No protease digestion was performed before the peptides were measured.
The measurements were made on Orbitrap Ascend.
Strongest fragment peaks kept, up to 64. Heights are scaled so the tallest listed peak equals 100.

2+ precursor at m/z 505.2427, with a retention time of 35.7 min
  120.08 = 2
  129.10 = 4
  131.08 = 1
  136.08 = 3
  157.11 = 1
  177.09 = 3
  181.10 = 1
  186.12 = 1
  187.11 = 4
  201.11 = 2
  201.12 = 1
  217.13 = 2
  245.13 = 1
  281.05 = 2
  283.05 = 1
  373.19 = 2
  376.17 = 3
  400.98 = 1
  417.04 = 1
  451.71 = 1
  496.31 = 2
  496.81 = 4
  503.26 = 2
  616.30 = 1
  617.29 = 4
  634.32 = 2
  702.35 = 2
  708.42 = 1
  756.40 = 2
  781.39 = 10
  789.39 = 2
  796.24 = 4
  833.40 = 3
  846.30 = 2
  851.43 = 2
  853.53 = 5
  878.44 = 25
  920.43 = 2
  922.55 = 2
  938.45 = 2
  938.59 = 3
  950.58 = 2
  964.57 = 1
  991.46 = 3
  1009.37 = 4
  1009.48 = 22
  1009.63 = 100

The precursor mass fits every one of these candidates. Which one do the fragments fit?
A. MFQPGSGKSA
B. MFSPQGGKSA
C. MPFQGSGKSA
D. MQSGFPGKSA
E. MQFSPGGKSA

Best fit: C
Matched b and y fragment ions: 4 for A, 4 for B, 7 for C, 4 for D and 4 for E.

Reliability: confident
Identified fragments: 120.08 immonium F, 177.09 y2+, 201.11 a2+, 373.19 PFQ internal, 376.17 b3+, 451.71 b9-H2O++, 616.30 y7-H2O+, 617.29 y7-NH3+, 634.32 y7+, 781.39 y8+, 833.40 b8+, 878.44 y9+, 920.43 b9+, 1009.48 parent+